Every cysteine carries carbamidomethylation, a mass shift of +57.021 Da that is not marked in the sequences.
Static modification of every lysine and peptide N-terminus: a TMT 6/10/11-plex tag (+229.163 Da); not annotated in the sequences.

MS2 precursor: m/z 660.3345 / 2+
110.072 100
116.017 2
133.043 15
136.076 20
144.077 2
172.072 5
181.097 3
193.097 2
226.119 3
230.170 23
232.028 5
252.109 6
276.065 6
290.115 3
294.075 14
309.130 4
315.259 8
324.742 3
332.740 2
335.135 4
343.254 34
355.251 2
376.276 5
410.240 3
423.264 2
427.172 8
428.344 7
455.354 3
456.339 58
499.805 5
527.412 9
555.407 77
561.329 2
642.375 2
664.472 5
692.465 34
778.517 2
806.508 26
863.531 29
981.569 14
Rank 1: LIVHNGYCD (confidence 99%)
Mods: only the fixed ones | Precursor error: +0.1 ppm | Intensity explained: 88% | Cleavages seen: 7 of 8 | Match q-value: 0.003 | From protein: Retinol-binding protein 4 (RBP4, P02753) | Location: 185-193 | Termini: one end was not made by the enzyme | Order taken from the database: C8-D9
Peak identities: immonium H = 110.072; b3 = 555.407; b2 = 456.339; b1 = 343.254; b4 = 692.465; b6 = 863.531; b5 = 806.508; tag ion = 230.170; immonium Y = 136.076; immonium C(cam) = 133.043; y2 = 294.075; a3 = 527.412; a1 = 315.259; a2 = 428.344; int. HN = 252.109; y2-H2O = 276.065; int. NG = 172.072; a4 = 664.472; int. NGY = 335.135; int. HNG = 309.130; int. NG-CO = 144.077; a5 = 778.517; b6-H2O²⁺ = 423.264

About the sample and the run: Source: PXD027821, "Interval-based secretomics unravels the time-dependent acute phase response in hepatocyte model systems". Sample: Homo sapiens. The proteins had been digested by trypsin. Acquisition was done on Q Exactive.